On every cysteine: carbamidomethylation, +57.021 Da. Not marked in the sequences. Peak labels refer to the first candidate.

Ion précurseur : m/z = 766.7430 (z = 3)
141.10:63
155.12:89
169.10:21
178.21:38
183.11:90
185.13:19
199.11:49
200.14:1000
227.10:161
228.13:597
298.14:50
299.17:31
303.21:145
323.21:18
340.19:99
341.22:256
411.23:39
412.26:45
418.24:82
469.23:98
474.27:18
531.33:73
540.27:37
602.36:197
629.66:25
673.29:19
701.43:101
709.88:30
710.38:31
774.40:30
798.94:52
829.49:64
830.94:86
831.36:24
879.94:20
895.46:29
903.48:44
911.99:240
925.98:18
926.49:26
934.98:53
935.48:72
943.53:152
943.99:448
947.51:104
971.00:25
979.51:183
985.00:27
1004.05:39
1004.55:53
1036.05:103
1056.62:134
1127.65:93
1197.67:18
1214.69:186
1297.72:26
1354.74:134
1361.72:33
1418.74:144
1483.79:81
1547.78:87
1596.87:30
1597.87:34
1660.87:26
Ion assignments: 303.21 is y2+ | 418.24 is y3+ | 531.33 is y4+ | 602.36 is y5+ | 701.43 is y6+ | 829.49 is y7+ | 943.53 is y8+ | 1056.62 is y9+ | 1127.65 is y10+ | 1214.69 is y11+ | 1361.72 is y12+ | 1418.74 is y13+ | 709.88 is y13++ | 1547.78 is y14+ | 774.40 is y14++ | 1660.87 is y15+ | 830.94 is y15++ | 895.46 is y16++ | 943.99 is y17++ | 979.51 is y18++ | 1036.05 is y19++ | 228.13 is b2+ | 341.22 is b3+ | 412.26 is b4+ | 1197.67 is y11-NH3+ | 1297.72 is y12-CH4SO+ | 1354.74 is y13-CH4SO+ | 1483.79 is y14-CH4SO+ | 1596.87 is y15-CH4SO+ | 798.94 is y15-CH4SO++ | 911.99 is y17-CH4SO++ | 934.98 is y17-H2O++ | 935.48 is y17-NH3++ | 947.51 is y18-CH4SO++ | 971.00 is y18-NH3++ | 1004.05 is y19-CH4SO++ | 323.21 is b3-H2O+ | 200.14 is a2+ | 141.10 is internal AP-CO | 169.10 is internal AP | 185.13 is internal IA | 199.11 is internal PE-CO | 227.10 is internal PE | 298.14 is internal APE | 299.17 is internal ALN | 340.19 is internal PEL | 411.23 is internal IAPE | 469.23 is internal PELE | 673.29 is internal PELEGM[Oxidation] | 710.38 is y13++ 13C | 1004.55 is y19-CH4SO++ 13C | 1597.87 is y15-CH4SO+ 13C
Interpretation: NIIAPELEGM[Oxidation]SALNQVAIDRK (0.99)
Formula: C98H168N28O33S
Theoretical neutral mass: 2297.2049 Da
Intensity explained: 93%
Backbone bonds with an ion: 18 of 20
Stretches of unproven order: N1-I2, R20-K21

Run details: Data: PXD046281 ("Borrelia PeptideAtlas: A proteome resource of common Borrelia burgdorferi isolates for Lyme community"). organism=Borreliella burgdorferi. Experimental condition: run type: fraction series; strain: B31-5A4; extract: total proteome, high pH reversed-phase fractionation; fraction: fraction 5.